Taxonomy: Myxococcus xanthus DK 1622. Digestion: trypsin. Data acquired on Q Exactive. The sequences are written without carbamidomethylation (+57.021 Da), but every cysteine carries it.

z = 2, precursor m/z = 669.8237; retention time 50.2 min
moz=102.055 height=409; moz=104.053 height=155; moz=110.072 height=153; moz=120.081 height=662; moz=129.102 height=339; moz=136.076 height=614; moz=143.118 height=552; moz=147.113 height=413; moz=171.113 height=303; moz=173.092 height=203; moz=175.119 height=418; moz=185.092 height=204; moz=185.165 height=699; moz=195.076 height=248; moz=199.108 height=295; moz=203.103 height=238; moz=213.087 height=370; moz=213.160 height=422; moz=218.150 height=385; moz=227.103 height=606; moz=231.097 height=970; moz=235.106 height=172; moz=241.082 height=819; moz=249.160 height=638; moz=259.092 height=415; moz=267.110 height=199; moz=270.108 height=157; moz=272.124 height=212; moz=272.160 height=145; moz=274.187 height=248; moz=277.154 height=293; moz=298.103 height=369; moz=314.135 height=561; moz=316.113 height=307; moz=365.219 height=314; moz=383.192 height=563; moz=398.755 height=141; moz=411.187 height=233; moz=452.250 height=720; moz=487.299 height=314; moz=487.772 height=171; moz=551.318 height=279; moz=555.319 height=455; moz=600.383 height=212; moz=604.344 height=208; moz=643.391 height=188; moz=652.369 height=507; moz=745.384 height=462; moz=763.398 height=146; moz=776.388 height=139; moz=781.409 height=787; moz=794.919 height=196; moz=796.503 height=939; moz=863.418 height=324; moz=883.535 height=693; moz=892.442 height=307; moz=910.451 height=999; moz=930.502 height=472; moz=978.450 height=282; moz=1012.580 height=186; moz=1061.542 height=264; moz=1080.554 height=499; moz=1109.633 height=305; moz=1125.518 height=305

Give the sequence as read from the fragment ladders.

At charge 2+, a precursor m/z of 669.8237 gives a neutral mass of 1337.633 Da.

Take water plus a proton (19.018) as the start and read the y series from the C-terminus:
y1 147.113: +128.095 = K
y2 218.150: +71.037 = A
y3 365.219: +147.069 = F
y4 452.250: +87.031 = S
y5 551.318: +99.068 = V
y6 652.369: +101.051 = T
y7 781.409: +129.040 = E
y8 910.451: +129.042 = E
y10 1080.554: +170.103 = maybe A + V, or G + L/I; order not shown
The whole peptide (MH+) lies 258.09 above the last y ion, matching maybe E + E

Reading from the N-terminal end, the b series starts at a proton (1.007):
b2 259.092: +258.085 = maybe E + E
b3 316.113: +57.021 = G

Between the cleavages of b 316.113 and y 910.451, by the precursor mass: 113.08 = L/I

These steps get as far as [258.085 Da]GLEETVSFAK, leaving the gaps open. Leu and Ile weigh the same, so both are written L.

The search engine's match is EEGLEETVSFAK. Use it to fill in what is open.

258.085 Da is EE, whose residues add up to 258.085.
Its calculated mass is 1337.635 Da, and the precursor gives 1337.633.

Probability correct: 0.99
Marked peaks:
m/z 147.113: y1
m/z 218.150: y2
m/z 365.219: y3
m/z 452.250: y4
m/z 551.318: y5
m/z 652.369: y6
m/z 781.409: y7
m/z 910.451: y8
m/z 1080.554: y10
m/z 259.092: b2
m/z 316.113: b3
m/z 129.102: y1-H2O
m/z 763.398: y7-H2O
m/z 892.442: y8-H2O
m/z 241.082: b2-H2O
m/z 298.103: b3-H2O
m/z 411.187: b4-H2O
m/z 102.055: a1
m/z 231.097: a2
m/z 120.081: immonium F